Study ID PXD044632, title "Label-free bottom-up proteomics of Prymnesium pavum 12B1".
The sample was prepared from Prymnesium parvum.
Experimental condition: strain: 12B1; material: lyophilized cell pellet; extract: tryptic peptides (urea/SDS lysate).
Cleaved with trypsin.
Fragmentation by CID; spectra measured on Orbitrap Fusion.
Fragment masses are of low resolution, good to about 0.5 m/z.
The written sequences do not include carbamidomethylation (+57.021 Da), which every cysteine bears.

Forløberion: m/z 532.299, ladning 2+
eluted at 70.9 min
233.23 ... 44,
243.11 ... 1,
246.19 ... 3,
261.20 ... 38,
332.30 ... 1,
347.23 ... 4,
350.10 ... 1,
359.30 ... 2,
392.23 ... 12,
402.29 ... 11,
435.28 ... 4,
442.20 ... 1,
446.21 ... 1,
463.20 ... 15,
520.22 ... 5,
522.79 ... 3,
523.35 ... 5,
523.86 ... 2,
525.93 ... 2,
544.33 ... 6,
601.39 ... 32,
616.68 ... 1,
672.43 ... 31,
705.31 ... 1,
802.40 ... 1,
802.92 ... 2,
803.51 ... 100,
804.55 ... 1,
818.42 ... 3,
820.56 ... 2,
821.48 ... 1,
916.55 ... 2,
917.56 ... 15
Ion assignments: {"y2": 246.19, "y3": 359.30, "y5": 544.33, "y6": 601.39, "y7": 672.43, "y8": 803.51, "y8²⁺": 402.29, "b2": 261.20, "b3": 392.23, "b4": 463.20, "b5": 520.22, "b8": 818.42, "b9": 917.56, "a2": 233.23, "a4": 435.28, "precursor-H2O²⁺": 523.35, "y8+i": 804.55}
Proposed sequence: FIMAGGQLVK
Certainty: 0.99
PTMs: none
Intensity explained: 92%
Bond coverage: 7 of 9
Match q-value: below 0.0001
Protein: Rab GDP dissociation inhibitor (AB1Y20_017789, A0AB34JPE9)
Residues: 87-96
Protein's organism: Prymnesium parvum
Observed mass: 1062.583 Da